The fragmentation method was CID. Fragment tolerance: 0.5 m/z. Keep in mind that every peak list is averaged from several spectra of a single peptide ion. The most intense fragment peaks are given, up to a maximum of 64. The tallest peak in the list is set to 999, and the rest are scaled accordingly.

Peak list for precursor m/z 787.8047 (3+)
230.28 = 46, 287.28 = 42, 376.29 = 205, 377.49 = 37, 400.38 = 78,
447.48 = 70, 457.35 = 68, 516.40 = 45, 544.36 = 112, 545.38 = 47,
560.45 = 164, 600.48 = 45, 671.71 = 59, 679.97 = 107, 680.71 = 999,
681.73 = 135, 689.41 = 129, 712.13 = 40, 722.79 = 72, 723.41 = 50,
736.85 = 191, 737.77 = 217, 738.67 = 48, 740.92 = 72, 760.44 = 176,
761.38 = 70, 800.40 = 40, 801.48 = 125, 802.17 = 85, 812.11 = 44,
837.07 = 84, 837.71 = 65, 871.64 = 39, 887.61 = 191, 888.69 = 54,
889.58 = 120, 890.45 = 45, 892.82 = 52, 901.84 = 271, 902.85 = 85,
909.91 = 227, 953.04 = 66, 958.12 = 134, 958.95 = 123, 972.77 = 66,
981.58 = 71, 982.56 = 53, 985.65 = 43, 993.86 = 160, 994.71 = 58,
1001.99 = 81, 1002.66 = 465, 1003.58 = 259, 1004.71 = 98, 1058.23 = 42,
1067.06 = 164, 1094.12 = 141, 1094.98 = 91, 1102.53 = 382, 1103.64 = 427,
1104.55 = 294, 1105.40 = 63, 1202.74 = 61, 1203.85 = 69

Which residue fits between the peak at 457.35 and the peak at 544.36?
The interval measures 87.01 and matches serine (S), residue mass 87.03.

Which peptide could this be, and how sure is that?
- (tmt)-GLGSPVFDK(tmt)LEAELAK(tmt) [secure]

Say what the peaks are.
[(287.28, "b1"), (376.29, "y1"), (377.49, "y1 isotope"), (400.38, "b2"), (447.48, "y2"), (457.35, "b3"), (516.40, "a4"), (544.36, "b4"), (545.38, "b4 isotope"), (560.45, "y3"), (680.71, "y8++ or b9++"), (689.41, "y4"), (736.85, "b10++"), (760.44, "y5"), (761.38, "y5 isotope"), (801.48, "b11++"), (837.07, "b12++"), (871.64, "y6-H2O"), (887.61, "b7"), (888.69, "b7 isotope"), (889.58, "y6"), (890.45, "y6 isotope"), (901.84, "b13++"), (909.91, "y12++"), (953.04, "y13++"), (958.12, "b14++"), (981.58, "y14++"), (985.65, "y7-NH3"), (993.86, "b15++"), (1002.66, "y7"), (1003.58, "y7 isotope")]

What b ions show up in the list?
b1, b2, b3, b4, b7, b10, b11, b12, b13, b14 and b15.

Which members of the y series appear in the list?
y1, y2, y3, y4, y5, y6, y7, y12, y13 and y14.

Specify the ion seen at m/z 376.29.
Peak m/z 376.29 -> y1: the last residue (K), charge 1+.